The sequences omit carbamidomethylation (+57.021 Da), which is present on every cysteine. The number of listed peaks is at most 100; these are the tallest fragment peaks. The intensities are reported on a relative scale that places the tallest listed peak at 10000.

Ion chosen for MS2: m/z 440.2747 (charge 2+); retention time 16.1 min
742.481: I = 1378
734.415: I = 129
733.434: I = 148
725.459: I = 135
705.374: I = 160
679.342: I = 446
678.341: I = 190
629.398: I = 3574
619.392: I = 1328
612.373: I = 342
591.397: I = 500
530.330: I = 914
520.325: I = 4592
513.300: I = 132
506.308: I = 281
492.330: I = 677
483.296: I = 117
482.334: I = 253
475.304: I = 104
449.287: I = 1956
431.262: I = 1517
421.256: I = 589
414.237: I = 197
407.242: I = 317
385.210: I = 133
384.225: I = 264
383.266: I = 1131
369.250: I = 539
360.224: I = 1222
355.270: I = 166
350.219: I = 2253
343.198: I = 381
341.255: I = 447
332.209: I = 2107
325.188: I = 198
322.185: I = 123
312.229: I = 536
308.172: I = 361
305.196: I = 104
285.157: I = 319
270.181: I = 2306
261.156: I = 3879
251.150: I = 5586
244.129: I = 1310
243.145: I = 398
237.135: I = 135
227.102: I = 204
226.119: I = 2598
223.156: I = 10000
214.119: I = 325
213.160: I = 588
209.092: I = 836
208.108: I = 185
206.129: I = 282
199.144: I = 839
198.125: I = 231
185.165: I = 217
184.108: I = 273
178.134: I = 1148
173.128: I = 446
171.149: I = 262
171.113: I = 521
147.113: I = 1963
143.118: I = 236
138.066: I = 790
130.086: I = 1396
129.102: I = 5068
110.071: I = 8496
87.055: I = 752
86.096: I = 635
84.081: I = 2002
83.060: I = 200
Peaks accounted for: imm K-NH3 (84.081), imm L/I (86.096), imm H (110.071), y1-H2O (129.102), y1-NH3 (130.086), y1 (147.113), a2 (223.156), y3-H2O (243.145), y3-NH3 (244.129), b2 (251.150), y3 (261.156), internal-PTK(me3) (369.250), internal-IPTK(me3) (482.334), internal-PTK(me3)GG (483.296), a5 (591.397), y6-NH3 (612.373), b5 (619.392), y6 (629.398), y7-NH3 (725.459), b7 (733.434), y7 (742.481)
Sequence: HIPTK(me3)GGK (confidence 0.85)
Elemental formula: C40H70N12O10 | Calculated mass: 878.5338 Da | Error: +1.2 ppm | Share of listed intensity explained: 58% | Protein's organism: Toxoplasma gondii | Order taken from the database: P3-K5

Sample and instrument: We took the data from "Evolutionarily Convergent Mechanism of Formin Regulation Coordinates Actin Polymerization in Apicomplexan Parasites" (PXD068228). Sample organism: Toxoplasma gondii ME49. Recorded for this sample: strain: ME49; extract: in-gel tryptic digest. The proteins were cleaved with trypsin. Acquired on Orbitrap Eclipse.